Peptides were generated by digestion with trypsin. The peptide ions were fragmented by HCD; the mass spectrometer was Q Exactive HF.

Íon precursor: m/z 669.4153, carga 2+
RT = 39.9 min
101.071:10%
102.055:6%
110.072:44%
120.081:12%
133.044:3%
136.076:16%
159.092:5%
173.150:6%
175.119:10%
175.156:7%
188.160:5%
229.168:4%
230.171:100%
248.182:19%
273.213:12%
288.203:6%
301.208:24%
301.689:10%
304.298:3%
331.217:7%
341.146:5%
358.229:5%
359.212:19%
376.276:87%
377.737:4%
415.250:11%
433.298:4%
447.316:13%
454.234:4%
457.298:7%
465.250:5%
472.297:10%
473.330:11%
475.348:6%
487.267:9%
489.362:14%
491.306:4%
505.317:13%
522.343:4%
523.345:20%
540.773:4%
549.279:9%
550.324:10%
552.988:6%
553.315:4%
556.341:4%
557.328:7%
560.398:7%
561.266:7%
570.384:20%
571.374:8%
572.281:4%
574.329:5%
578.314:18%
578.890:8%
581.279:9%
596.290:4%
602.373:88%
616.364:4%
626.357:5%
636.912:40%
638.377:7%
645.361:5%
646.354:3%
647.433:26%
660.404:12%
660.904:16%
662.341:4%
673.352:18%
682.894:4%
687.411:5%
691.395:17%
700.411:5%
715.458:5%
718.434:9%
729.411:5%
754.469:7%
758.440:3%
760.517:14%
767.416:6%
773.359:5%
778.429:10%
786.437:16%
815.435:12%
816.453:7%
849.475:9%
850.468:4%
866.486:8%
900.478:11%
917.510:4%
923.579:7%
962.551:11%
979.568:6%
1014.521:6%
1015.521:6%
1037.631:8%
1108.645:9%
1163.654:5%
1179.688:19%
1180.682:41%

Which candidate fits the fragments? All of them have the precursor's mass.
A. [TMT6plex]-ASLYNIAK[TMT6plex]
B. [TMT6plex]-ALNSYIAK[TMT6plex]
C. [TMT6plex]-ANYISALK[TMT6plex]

It's C: [TMT6plex]-ANYISALK[TMT6plex].

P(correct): 0.99
Peak assignments: 136.076: Y immonium | 230.171: cleaved tag | 273.213: a1 | 301.208: b1 | 376.276: y1 | 415.250: b2 | 489.362: y2 | 550.324: a3 | 560.398: y3 | 578.314: b3 | 647.433: y4 | 660.404: precursor-H2O^2+ | 660.904: precursor-NH3^2+ | 691.395: b4 | 760.517: y5 | 778.429: b5 | 849.475: b6 | 923.579: y6 | 962.551: b7 | 1037.631: y7
Another precursor seems to contribute: [TMT6plex]-EIVEDFK[TMT6plex], charge 2, m/z 669.39; its peaks: 472.297: b2 | 523.345: y2 | 638.377: y3 | 700.411: b4 | 767.416: y4 | 815.435: b5 | 866.486: y5 | 979.568: y6